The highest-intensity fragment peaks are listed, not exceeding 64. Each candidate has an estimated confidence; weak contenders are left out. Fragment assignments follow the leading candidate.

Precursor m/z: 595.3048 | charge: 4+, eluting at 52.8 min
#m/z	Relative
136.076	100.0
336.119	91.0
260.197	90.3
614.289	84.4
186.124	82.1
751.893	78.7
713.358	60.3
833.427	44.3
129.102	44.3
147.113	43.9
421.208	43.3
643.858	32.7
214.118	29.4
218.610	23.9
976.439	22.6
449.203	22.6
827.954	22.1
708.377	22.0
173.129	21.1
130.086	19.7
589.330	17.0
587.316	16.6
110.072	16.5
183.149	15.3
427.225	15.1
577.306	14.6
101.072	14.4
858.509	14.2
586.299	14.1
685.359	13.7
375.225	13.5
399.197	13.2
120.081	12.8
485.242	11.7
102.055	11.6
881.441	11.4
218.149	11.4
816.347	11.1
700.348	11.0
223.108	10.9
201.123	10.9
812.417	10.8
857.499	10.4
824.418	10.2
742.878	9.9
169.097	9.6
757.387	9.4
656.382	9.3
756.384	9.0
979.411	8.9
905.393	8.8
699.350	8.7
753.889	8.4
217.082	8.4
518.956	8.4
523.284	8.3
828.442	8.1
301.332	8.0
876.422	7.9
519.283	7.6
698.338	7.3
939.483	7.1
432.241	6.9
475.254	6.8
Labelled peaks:
147.113	y1 +K
218.149	y2 +A
475.254	y4 +EQ
523.284	y9(2+)
587.316	y10(2+) +Q
643.858	y11(2+) +L
708.377	y12(2+) +E
751.893	y13(2+) +S
833.427	y14(2+) +Y
485.242	b4
614.289	b5 +E
713.358	b6 +V
876.422	b7 +Y
129.102	y1-H2O
130.086	y1-NH3
201.123	y2-NH3
824.418	y14-H2O(2+)
685.359	a6
101.072	Q immonium
102.055	E immonium
136.076	Y immonium
Peptide matches: {"ARQEEVYSELQARETLEQAK": "secure, 99%"}
Precursor error: +1.1 ppm; Protein: Plectin (Plec, Q9QXS1); Position in protein: 3363-3382; Protein's organism: Mus musculus; Precursor neutral mass: 2377.190 Da; Order taken from the database: A1-E4, A12-L16, E17-Q18

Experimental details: The sample analysed here came from Mus musculus. The peptides come from proteins digested with trypsin. MS2 spectra: HCD, acquired on Q Exactive HF.